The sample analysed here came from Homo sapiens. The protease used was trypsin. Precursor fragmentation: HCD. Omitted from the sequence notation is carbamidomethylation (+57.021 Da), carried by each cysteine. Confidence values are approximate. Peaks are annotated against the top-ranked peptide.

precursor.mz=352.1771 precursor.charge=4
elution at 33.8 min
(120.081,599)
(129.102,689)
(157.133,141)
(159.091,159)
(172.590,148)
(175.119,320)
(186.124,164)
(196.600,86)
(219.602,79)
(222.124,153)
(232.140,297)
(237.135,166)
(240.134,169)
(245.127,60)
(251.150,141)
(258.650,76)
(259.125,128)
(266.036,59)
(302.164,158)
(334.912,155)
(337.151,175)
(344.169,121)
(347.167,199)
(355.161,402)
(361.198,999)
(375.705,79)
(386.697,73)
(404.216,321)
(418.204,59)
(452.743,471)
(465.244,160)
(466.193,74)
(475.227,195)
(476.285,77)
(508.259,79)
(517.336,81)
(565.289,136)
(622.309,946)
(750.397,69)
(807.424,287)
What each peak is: y1 = 175.119, y2 = 361.198, y4 = 565.289, y5 = 622.309, y6 = 750.397, y6++ = 375.705, y7 = 807.424, y7++ = 404.216, y8++ = 452.743, y8+++ = 302.164, y2-NH3 = 344.169, y2-NH3++ = 172.590, b2-H2O = 240.134, b3-H2O = 355.161, internal GK = 186.124, Imm-F = 120.081, Imm-W = 159.091
Putative peptide: EKDEPGKGGFWR 0.99
Chemical formula: C63H92N18O19
Calculated monoisotopic mass: 1404.6786 Da
Error: +0.5 ppm
Explained intensity: 62%
From protein: Forkhead box protein J1 (FOXJ1, Q92949)
Residues: 185-196
Organism: Homo sapiens
Precursor neutral mass: 1404.679 Da